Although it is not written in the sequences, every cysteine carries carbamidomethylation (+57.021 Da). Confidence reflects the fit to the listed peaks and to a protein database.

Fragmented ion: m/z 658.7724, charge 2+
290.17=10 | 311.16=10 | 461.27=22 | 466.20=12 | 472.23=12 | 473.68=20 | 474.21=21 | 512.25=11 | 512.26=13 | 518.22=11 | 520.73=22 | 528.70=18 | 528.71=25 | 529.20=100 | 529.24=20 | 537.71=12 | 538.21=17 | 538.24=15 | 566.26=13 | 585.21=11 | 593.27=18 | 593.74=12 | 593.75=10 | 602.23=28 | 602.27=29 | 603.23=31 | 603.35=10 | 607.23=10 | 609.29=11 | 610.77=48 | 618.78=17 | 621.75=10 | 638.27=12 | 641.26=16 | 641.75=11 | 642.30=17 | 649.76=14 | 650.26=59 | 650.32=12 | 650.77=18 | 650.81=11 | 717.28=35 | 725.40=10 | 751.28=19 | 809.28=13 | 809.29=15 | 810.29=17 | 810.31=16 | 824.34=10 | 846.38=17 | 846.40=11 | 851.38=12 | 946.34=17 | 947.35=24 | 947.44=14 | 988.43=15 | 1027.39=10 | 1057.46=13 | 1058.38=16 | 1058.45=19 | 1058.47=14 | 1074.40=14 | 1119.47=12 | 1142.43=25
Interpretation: IEQHY[Phospho]FEDR
Probability correct: 99%
Elemental formula: C55H78N15O21P | Monoisotopic mass: 1315.5234 Da | Precursor mass error: +5.2 ppm | Backbone bonds with an ion: 7 of 8 | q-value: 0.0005 | From protein: Metaxin-2 (MTX2, O75431) | Protein positions: 249-257 | Taxon: Homo sapiens | Residues the ladder does not order: F6-E7
Fragment ions: {"473.68": "y6++", "528.70": "y7-H2O++", "529.20": "y7-NH3++", "537.71": "y7++", "566.26": "y4", "602.23": "y8++", "649.76": "parent-H2O++", "650.26": "parent-NH3++", "751.28": "b5", "809.28": "y5", "946.34": "y6", "1027.39": "b7", "1074.40": "y7", "1142.43": "b8"}

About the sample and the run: The sample was sourced from Homo sapiens. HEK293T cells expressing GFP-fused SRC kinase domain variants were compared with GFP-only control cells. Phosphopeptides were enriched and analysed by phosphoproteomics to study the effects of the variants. Recorded for this sample: strain: HEK293T; material: cell lysate; extract: TiO2 phosphopeptide enrichment. Enzymatic digestion was performed using trypsin.